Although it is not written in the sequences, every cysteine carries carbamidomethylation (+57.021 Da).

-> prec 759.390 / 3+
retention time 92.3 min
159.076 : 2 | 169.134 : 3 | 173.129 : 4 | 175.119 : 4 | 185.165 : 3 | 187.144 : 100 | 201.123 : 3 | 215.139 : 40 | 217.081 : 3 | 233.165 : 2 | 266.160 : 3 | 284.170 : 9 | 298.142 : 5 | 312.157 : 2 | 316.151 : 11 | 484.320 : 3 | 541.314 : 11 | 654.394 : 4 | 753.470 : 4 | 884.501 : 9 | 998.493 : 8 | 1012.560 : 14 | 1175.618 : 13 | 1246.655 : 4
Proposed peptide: TIVDTISDNAAYGAMVLGTVHK 90%
Theoretical neutral mass: 2275.1518 Da
Matched intensity: 91%
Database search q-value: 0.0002
Neutral mass: 2275.148 Da
Stretches of unproven order: T1-I2, V3-A10, G13-A14, G18-V20, H21-K22
Fragment matches: 159.076 is internal GT, 173.129 is internal IS-CO, 187.144 is a2, 201.123 is internal IS, 215.139 is b2, 217.081 is internal DT, 266.160 is y2-H2O, 284.170 is y2, 298.142 is internal VDT-H2O, 316.151 is internal VDT, 541.314 is y5, 654.394 is y6, 753.470 is y7, 884.501 is y8, 1012.560 is y10, 1175.618 is y11, 1246.655 is y12

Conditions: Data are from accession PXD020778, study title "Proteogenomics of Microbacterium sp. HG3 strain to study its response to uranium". Sample from Microbacterium sp. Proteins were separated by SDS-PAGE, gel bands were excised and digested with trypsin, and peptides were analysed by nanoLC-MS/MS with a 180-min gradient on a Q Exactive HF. The sample: strain: HG3. Proteolytic enzyme: trypsin. Source instrument: Q Exactive HF.